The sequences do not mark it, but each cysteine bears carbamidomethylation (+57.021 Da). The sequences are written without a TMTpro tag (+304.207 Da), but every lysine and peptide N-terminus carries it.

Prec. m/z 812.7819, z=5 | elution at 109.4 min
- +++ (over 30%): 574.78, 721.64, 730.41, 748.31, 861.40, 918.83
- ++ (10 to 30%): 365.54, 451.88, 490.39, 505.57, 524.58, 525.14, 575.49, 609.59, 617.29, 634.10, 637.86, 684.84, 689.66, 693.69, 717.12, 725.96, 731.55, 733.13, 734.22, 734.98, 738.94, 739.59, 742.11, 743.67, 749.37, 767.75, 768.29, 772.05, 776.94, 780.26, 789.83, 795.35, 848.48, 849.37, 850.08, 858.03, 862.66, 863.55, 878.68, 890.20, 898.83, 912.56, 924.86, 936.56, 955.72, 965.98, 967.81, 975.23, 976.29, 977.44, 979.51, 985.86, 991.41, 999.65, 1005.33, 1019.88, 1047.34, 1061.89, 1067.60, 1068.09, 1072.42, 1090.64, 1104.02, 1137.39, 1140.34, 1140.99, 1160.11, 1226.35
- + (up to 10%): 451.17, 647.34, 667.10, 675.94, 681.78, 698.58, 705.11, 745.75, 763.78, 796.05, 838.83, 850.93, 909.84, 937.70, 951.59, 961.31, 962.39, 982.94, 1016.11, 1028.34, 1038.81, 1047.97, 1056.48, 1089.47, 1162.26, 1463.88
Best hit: DNLTLWTSDMQGDGEEQNKEALQDVEDENQ
Confidence in the match: 99%
Mods: only the fixed ones | Monoisotopic mass: 4058.8784 Da | Explained intensity: 21% | Bonds covered: 9 of 29 | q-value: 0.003 | Taxon: Mus musculus | Stretches of unproven order: D1-L3, W6-T7, S8-Q17, N18-A21, Q23-D24, E26-Q30
Fragment matches: 574.78 b7++; 634.10 y5; 647.34 b3; 730.41 b4-H2O; 731.55 b4-H2O 13C; 733.13 y6; 748.31 b4; 749.37 b4 13C; 861.40 b5; 918.83 y13++; 976.29 y8; 1089.47 y9

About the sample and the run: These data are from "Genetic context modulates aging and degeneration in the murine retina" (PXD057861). Taxon: Mus musculus. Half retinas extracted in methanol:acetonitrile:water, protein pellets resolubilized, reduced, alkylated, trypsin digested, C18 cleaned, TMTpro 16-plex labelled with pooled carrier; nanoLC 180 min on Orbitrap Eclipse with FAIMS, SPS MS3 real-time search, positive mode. Conditions of this sample: material: retina; mixed conditions: nine mouse strains at 4, 12 and 18 months, both sexes, plus pooled carrier channel. The protease here was trypsin. Acquisition: CID on Orbitrap Eclipse. Low-resolution MS/MS; allow 0.5 m/z on fragment masses.